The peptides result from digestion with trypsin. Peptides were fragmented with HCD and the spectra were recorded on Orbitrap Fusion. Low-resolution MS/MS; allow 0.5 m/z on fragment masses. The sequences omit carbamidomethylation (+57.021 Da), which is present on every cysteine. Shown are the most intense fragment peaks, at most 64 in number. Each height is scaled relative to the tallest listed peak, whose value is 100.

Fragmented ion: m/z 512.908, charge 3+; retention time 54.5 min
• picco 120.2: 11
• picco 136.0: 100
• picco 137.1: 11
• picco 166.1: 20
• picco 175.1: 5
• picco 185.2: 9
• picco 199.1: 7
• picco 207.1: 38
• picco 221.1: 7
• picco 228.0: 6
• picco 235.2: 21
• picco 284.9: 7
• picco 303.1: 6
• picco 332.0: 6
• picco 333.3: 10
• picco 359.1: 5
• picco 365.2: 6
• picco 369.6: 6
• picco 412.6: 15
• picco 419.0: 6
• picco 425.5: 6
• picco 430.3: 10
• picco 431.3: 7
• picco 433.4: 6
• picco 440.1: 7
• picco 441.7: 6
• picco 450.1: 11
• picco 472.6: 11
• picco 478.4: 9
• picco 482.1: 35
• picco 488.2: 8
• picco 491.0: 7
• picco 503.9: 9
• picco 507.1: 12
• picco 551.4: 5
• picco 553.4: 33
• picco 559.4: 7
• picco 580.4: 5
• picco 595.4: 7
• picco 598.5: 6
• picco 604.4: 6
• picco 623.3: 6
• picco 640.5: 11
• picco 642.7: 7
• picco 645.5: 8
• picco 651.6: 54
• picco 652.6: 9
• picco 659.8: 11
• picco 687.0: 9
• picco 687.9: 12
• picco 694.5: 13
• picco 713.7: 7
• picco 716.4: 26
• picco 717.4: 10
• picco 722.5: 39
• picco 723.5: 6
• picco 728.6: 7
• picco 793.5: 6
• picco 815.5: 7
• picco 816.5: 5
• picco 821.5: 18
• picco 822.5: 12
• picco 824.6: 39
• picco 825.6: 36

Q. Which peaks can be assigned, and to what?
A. 120.2 -> F immonium | 136.0 -> Y immonium | 482.1 -> y3 | 488.2 -> b4 | 507.1 -> parent-H2O+++ | 553.4 -> y4 | 651.6 -> b5 | 652.6 -> b5 isotope | 716.4 -> y5 | 717.4 -> y5 isotope | 722.5 -> b6 | 723.5 -> b6 isotope | 815.5 -> y6 | 821.5 -> b7 | 822.5 -> b7 isotope

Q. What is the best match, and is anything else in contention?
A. REAMYAVYAFCR [99%]

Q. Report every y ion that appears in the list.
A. y3, y4, y5 and y6.

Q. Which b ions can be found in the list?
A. b4, b5, b6 and b7.

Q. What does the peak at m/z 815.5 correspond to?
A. Assignment for m/z 815.5: y6, i.e. the last 6 residues (VYAFCR), charge 1+.

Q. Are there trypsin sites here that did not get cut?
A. n = 1; after R1.